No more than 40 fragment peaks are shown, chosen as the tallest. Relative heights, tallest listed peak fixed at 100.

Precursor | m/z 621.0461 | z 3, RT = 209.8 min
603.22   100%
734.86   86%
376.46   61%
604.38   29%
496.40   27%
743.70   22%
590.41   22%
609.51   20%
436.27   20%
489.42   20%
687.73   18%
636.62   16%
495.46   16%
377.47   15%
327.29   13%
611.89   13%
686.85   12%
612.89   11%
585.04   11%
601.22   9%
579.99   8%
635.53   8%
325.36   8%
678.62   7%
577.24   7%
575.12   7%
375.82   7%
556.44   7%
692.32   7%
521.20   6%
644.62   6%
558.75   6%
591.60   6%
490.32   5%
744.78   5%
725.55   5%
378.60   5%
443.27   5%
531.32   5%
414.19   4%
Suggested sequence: ELFALDLVTGVLTIK[TMT6plex] - medium, 65% / other - very low, 35%
Neutral mass: 1860.116 Da
Annotation: 376.46 = y1, 377.47 = y1 M+1, 443.27 = b4-H2O, 489.42 = y2, 490.32 = y2 M+1, 556.44 = b5-H2O, 579.99 = b11++, 590.41 = y3, 591.60 = y3 M+1, 636.62 = b12++, 644.62 = y10++, 686.85 = b13++, 734.86 = b14-H2O++, 743.70 = b14++

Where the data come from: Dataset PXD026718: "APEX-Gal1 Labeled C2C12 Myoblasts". Organism: Mus musculus. Sample conditions: strain: C2C12; material: myoblast cells; treatment: APEX-galectin-1 proximity labeling; extract: streptavidin enrichment of biotinylated proteins. The enzyme used for digestion was trypsin. Acquisition: CID on Orbitrap Fusion. Fragment masses are of low resolution, good to about 0.5 m/z.